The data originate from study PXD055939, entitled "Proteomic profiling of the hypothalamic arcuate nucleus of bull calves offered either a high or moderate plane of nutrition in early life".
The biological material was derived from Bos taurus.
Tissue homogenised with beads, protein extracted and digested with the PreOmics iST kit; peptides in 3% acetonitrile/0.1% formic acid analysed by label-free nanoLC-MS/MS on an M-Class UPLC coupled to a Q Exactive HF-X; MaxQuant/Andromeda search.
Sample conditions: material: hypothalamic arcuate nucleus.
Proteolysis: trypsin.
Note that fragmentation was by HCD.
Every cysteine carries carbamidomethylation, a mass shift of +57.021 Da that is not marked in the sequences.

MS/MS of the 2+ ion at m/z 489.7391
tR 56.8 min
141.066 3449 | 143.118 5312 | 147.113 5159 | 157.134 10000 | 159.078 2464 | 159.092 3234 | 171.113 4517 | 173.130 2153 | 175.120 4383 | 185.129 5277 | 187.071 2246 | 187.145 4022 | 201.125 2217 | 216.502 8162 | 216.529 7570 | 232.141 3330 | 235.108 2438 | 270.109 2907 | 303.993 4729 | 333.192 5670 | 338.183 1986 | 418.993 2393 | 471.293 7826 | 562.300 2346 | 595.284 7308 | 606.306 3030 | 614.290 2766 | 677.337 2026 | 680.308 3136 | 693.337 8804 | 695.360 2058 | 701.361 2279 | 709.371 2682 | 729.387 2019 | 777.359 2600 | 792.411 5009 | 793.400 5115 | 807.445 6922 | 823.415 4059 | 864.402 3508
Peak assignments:
147.113  y_1
159.078  a_2
159.092  immonium W
187.071  b_2
333.192  y_2
606.306  y_4
693.337  y_5
792.411  y_6
Leading candidate: ADVSCLWK (99%)
Formula: C43H67N11O13S; Theoretical neutral mass: 977.4641 Da; Precursor mass error: -0.4 ppm; Backbone bonds with an ion: 5 of 7; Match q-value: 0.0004; Species: Bos taurus